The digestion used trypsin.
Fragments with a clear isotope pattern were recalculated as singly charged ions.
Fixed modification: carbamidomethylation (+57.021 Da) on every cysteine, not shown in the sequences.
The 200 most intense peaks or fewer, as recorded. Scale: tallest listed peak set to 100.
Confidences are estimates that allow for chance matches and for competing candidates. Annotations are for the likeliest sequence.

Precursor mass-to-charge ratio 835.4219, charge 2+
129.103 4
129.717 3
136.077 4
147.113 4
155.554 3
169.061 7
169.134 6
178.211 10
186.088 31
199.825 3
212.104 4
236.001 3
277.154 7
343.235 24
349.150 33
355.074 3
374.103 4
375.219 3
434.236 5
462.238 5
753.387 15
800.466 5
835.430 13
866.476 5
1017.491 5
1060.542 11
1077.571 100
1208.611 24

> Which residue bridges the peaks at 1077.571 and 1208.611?
It works out to 131.040, which fits methionine (M) (residue mass 131.040).

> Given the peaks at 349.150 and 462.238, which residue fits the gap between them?
Subtraction gives 113.088, which matches the residue mass of leucine or isoleucine (L/I) (113.084).

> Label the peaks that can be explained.
147.113 y_1 +K, 753.387 y_7, 866.476 y_8 +I, 1077.571 y_10 +PN, 1208.611 y_11 +M, 186.088 b_2 +GQ, 349.150 b_3 +Y, 462.238 b_4 +L, 129.103 y_1-H2O, 1060.542 y_10-NH3, 169.061 b_2-NH3, 835.430 prec++, 212.104 internal PN, 277.154 internal YL, 136.077 imm(Y)

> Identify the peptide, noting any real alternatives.
GQYLMPNIGYGSNKK
Confidence in the match: 0.99

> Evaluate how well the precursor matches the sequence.
The m/z calculates to 835.4220, so the error is -0.1 ppm.

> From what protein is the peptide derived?
Large ribosomal subunit protein eL32 (RpL32, Q962T1, Spodoptera frugiperda), residues 50 to 64; it is shared, with other genes numbering 1.

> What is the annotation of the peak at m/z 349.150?
m/z 349.150 represents b_3, namely the first 3 residues (GQY), charge 1+.